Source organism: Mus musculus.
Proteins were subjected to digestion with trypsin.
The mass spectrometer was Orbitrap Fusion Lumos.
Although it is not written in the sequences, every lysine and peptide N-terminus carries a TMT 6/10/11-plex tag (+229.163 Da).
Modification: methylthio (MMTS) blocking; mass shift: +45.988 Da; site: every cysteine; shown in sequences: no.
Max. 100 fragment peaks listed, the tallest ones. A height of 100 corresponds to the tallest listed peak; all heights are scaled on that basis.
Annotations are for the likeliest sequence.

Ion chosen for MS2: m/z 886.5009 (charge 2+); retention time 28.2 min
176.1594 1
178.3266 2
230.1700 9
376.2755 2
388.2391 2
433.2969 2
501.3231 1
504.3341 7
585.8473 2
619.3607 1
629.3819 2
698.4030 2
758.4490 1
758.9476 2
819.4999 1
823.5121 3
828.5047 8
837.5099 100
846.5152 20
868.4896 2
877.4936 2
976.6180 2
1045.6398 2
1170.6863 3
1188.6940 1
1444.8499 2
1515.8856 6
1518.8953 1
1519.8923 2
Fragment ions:
* 376.2755 = y1
* 433.2969 = y2
* 504.3341 = y3
* 619.3607 = y4
* 976.6180 = y5
* 388.2391 = b2
* 501.3231 = b3
* 629.3819 = b4
* 1045.6398 = y6-H3PO4
* 698.4030 = b5-H3PO4
* 1170.6863 = b7-H3PO4
* 585.8473 = b7-H3PO4^2
* 837.5099 = prec-H3PO4^2
* 877.4936 = prec-H2O^2
* 230.1700 = cleaved tag
Proposed sequence: GTIQS[Phospho]KDAGK (secure, 99%)
PTMs: phosphorylation on S5 | Molecular formula: C65[13C]12H134N16[15N]3O25P | Precursor error: +1.3 ppm | Explained intensity: 73% | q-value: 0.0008 | Protein: Myosin-2 (Myh2, G3UW82) | Organism: Mus musculus | Precursor neutral mass: 1770.987 Da